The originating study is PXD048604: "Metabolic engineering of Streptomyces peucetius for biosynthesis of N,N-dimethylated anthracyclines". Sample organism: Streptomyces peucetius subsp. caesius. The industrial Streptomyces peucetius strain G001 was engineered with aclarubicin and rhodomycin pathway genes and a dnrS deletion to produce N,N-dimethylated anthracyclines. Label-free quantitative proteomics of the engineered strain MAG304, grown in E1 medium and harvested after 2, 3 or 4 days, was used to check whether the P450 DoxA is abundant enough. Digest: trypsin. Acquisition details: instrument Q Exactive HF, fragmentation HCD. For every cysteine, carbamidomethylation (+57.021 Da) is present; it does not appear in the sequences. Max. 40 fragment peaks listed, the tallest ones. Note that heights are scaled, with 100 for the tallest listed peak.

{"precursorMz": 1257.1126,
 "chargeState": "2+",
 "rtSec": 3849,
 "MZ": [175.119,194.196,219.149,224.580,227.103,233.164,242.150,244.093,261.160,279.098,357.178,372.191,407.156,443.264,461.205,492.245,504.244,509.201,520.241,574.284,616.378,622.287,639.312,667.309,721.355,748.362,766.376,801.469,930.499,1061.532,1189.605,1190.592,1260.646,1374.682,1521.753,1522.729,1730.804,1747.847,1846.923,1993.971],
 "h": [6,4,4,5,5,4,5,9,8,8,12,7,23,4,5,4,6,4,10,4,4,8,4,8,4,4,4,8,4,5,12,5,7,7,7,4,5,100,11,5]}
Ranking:
- YDQLFVPEFNAGAMENAGAVTIR - very strong
Modified residues: none
Formula: C112H169N29O35S
Precursor mass error: +2.0 ppm
Cleavages seen: 14 of 22
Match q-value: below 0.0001
Protein match: Aminopeptidase N (pepN, A0ABY6I568)
Taxon: Streptomyces peucetius
Neutral mass: 2512.211 Da
Order not shown by the fragments: Y1-D2, P7-E8, G12-A13, N16-A17, G18-I22
Identified fragments:
y1+	175.119
y6+	616.378
y8+	801.469
y9+	930.499
y10+	1061.532
y12+	1189.605
y13+	1260.646
y14+	1374.682
y15+	1521.753
y17+	1747.847
y18+	1846.923
y19+	1993.971
b2+	279.098
b3+	407.156
b4+	520.241
b5+	667.309
b6+	766.376
y17-NH3+	1730.804
b6-H2O+	748.362
a4+	492.245
a5+	639.312
PE internal	227.103
LF-CO internal	233.164
QL internal	242.150
DQ internal	244.093
LF internal	261.160
DQL internal	357.178
DQLF internal	504.244